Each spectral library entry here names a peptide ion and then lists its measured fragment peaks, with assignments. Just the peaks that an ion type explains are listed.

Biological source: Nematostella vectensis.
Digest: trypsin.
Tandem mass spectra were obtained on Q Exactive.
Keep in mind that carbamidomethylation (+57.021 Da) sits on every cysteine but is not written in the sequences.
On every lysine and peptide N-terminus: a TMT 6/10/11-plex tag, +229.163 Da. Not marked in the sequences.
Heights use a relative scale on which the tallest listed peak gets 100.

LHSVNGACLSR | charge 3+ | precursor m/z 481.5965
110.071	40	imm(H)
112.087	5	imm(R-NH3)
133.043	15	imm(C(cam))
158.092	8	y1-NH3
159.112	21	int(SV-CO)
172.071	4	int(NG)
175.118	28	y1
187.107	4	int(SV)
225.097	3	int(HS)
230.169	17	tag ion
232.074	3	int(AC)
243.108	6	int(NGA)
245.124	7	y2-NH3
262.150	16	y2
274.121	4	int(CL)
289.095	7	int(GAC)
315.258	14	a1
343.253	50	b1
358.207	4	y3-NH3
361.152	3	int(CLS)
375.233	14	y3
403.138	4	int(NGAC)
452.317	79	a2
518.237	6	y4-NH3
535.264	37	y4
539.348	45	a3
549.333	75	b3-H2O
567.343	100	b3
606.300	13	y5
638.416	23	a4
648.400	10	b4-H2O
663.322	39	y6
666.411	9	b4
759.353	4	y7-H2O
760.338	18	y7-NH3
762.444	4	b5-H2O
777.364	74	y7
780.453	11	b5
819.465	4	b6-H2O
837.475	16	b6
859.407	3	y8-NH3
876.432	8	y8
908.511	2	b7
963.462	5	y9
How sure: firm, 99%

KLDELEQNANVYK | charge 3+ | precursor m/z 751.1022
101.071	12	imm(Q)
136.075	5	imm(Y)
186.087	9	int(NA)
230.169	54	tag ion
376.274	50	y1
539.337	82	y2
587.426	13	b1
638.405	29	y3
700.509	7	b2
745.094	5	precursor-H2O+++
815.536	100	b3
823.484	23	y5
916.583	18	a4
920.500	5	y6-NH3
937.527	17	y6
944.578	61	b4
1029.667	18	a5
1048.562	7	y7-NH3
1057.662	31	b5
1065.583	6	y7
1158.709	21	a6
1186.704	75	b6
1286.767	18	a7
1314.762	61	b7
1400.810	11	a8
1428.804	65	b8
1596.858	13	b10-NH3
1613.883	25	b10
1712.951	5	b11
How sure: firm, 99%

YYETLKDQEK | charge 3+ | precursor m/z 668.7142
136.075	5	imm(Y)
230.169	100	tag ion
365.237	8	a1
376.274	36	y1
393.232	15	b1
553.333	4	y5++
616.346	4	y3-NH3
685.335	7	b3
748.394	8	y4
786.384	5	b4
1218.741	4	y6
1256.722	3	b6
1371.752	20	b7
1448.831	4	y8
1611.891	11	y9
1628.850	4	b9
How sure: firm, 99%